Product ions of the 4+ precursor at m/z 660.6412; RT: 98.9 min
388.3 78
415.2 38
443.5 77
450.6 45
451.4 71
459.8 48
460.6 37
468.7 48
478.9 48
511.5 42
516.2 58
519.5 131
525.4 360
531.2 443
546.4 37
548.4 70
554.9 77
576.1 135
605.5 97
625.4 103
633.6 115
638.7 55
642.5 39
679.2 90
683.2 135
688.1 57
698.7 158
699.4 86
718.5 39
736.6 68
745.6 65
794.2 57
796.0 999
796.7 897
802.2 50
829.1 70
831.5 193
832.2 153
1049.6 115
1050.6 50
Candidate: MEGDLK[TMTpro]APEVDIK[TMTpro]GPK[TMTpro] (confidence 99%)
Modified residues: a TMTpro tag on K6, a TMTpro tag on K13 and a TMTpro tag on K16
Theoretical neutral mass: 2638.5186 Da
Precursor error: +6.5 ppm
Bonds covered: 10 of 15
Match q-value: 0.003
Source protein: Neuroblast differentiation-associated protein AHNAK (AHNAK, Q09666)
Residues: 4026-4041
Order not fixed by the main ion series: M1-L5, P8-E9
Fragment matches: 796.0 is y9^2 | 531.2 is y9^3 | 525.4 is b7^2 | 831.5 is y10^2 | 683.2 is y7^2 | 576.1 is y5^2 | 519.5 is y4^2 | 633.6 is y6^2 | 1049.6 is b7 | 605.5 is y3 | 679.2 is b10-18^2 or b13^3 | 451.4 is y1 | 548.4 is y2 | 745.6 is b11^2 | 688.1 is b10^2 | 638.7 is b9^2 | 1050.6 is b7 13C | 802.2 is b12^2 | 415.2 is b4-18 | 546.4 is b5

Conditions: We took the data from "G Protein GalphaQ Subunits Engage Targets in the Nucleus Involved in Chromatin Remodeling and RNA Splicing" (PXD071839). The origin of the sample is Homo sapiens. Sample conditions: strain: HEK293A; material: cells; extract: streptavidin pulldown of biotinylated proteins; multiplexed conditions: Galphaq(Q209L)-TurboID, Galphaq(wild type)-TurboID, TurboID-CaaX control. Protease used: trypsin. Fragment spectra were generated by CID and measured on Orbitrap Fusion. The fragment scans are low resolution (about ±0.5 m/z).